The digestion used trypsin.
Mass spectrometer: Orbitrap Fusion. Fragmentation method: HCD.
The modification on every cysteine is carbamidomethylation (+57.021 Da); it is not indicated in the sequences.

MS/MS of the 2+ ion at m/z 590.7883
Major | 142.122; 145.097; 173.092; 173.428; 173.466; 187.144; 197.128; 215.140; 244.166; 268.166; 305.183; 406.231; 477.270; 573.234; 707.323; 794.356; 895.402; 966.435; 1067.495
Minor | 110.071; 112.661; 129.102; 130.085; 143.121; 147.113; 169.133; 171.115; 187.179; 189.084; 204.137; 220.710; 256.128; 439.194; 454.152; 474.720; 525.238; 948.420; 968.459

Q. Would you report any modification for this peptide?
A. Yes, as follows: deamidation on N6.

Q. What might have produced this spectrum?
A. ITATSN[+0.9840]DATTGK
Match probability: 0.95
Runners-up: none in contention

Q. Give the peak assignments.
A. 129.102 (y1-H2O), 130.085 (y1-NH3), 145.097 (TA-CO internal), 147.113 (y1), 173.092 (TA internal), 187.144 (a2), 197.128 (b2-H2O), 204.137 (y2), 215.140 (b2), 268.166 (b3-H2O), 305.183 (y3), 406.231 (y4), 474.720 (y10-H2O(2+)), 477.270 (y5), 525.238 (y11-H2O(2+)), 707.323 (y7), 794.356 (y8), 895.402 (y9), 966.435 (y10), 1067.495 (y11)